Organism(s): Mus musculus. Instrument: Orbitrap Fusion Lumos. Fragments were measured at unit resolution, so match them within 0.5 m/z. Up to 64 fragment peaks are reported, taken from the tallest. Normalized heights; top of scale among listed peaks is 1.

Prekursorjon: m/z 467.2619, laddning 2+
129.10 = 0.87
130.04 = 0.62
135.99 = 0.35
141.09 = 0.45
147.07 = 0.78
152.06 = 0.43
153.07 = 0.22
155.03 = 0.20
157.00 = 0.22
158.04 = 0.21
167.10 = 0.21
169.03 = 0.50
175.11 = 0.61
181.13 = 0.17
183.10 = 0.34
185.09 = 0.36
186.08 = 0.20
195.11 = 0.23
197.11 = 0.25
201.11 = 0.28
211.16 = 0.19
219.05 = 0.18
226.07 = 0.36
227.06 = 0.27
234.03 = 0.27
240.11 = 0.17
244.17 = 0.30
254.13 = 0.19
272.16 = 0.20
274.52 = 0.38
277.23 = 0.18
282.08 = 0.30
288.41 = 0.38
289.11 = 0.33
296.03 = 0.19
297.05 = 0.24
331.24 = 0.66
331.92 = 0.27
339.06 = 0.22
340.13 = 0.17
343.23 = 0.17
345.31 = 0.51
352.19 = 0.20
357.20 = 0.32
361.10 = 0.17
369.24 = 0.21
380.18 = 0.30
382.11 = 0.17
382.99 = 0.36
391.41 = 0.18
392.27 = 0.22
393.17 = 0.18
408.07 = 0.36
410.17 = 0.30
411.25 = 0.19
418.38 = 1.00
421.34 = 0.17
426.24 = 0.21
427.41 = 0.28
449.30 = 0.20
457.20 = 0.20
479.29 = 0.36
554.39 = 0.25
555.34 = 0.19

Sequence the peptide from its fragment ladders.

Precursor record: m/z 467.2619 | charge 2+ | neutral mass 932.509 Da.

y series, C-terminal residue first, counted from water plus a proton (19.018):
y1 147.07: +128.05 = K/Q
y2 244.17: +97.10 = P
y3 357.20: +113.03 = L/I
Mass difference, last y ion to MH+: 576.32 = an unread stretch

The b series is read from the N-terminus and starts from a proton (1.007):
b2 185.09: +184.08 = a mass that would fit A + L/I, or P + S
b3 282.08: +96.99 = P
b4 410.17: +128.09 = K/Q

Across the two ladders, b 410.17 to the complement of y 357.20: 167.15 = an unread stretch

Result: <184.08>P(K/Q)<167.15>LP(K/Q), incomplete where a mass is shown. L = Leu or Ile.

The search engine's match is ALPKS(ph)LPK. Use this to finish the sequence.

The gap of 184.08 is AL, calculated 184.121.
The gap of 167.15 is S(ph), calculated 166.998.
Total: 932.510 Da calculated, 932.509 Da from the precursor.

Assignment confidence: almost certain, 99%
Ion assignments: 129.10 -> y(1)-H2O | 147.07 -> y(1) | 157.00 -> a(2) | 167.10 -> b(2)-H2O | 185.09 -> b(2) | 226.07 -> y(2)-H2O | 244.17 -> y(2) | 254.13 -> a(3) | 282.08 -> b(3) | 345.31 -> b(7)-H3PO4 2+ | 357.20 -> y(3) | 392.27 -> b(4)-H2O | 410.17 -> b(4) | 418.38 -> prec-H3PO4 2+ | 426.24 -> y(4)-H3PO4 | 479.29 -> b(5)-H3PO4 | 554.39 -> y(5)-H3PO4